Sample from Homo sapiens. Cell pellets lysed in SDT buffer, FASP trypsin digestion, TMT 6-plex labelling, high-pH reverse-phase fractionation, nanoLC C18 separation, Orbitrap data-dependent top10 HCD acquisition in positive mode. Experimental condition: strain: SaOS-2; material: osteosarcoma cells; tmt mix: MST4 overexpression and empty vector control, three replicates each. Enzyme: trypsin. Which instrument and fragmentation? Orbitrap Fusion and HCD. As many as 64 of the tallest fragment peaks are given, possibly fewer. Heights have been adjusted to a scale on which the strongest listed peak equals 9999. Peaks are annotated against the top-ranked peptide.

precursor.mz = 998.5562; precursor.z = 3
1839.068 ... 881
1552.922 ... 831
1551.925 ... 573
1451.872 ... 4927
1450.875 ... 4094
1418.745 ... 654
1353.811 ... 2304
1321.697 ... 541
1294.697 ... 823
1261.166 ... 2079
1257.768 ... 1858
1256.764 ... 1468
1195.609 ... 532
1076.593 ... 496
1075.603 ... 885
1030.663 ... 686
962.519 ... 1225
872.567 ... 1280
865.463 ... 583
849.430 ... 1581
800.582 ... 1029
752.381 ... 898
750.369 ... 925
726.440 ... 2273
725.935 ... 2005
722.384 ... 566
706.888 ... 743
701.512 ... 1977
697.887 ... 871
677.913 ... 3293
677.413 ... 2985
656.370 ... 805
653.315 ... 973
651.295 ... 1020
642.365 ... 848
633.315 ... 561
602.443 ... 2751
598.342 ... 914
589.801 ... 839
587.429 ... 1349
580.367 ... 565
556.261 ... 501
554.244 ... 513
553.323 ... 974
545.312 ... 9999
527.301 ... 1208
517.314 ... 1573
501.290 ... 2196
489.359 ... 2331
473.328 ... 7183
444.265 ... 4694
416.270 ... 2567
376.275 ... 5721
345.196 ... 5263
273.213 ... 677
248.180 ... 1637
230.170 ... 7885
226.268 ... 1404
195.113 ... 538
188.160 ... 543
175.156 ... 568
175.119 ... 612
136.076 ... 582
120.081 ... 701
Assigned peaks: immonium F 120.081; immonium Y 136.076; cleaved tag 230.170; y1 376.275; y2 473.328; y5^2+ 553.323; b1 587.429; b7^2+ 656.370; b8-18^2+ 697.887; b8^2+ 706.888; b4 872.567; y16-17^2+ 1195.609; b15^2+ 1261.166; b7-17 1294.697; y7 1321.697
Suggested sequence: (tmt)-K(tmt)IGDEYFTFITDC(cam)K(tmt)DPK(tmt)
Certainty: high
Modified residues: a TMT 6/10/11-plex tag on the N-terminus, a TMT 6/10/11-plex tag on K1, carbamidomethylation on C13, a TMT 6/10/11-plex tag on K14 and a TMT 6/10/11-plex tag on K17; Molecular formula: C126[13C]16H221N25[15N]4O38S; Calculated monoisotopic mass: 2992.6391 Da; Error: +2.6 ppm; Explained intensity: 28%; Bonds covered: 8 of 16; Source protein: T-complex protein 1 subunit gamma (CCT3, P49368); Position in protein: 354-370; Protein's organism: Homo sapiens; Precursor neutral mass: 2992.647 Da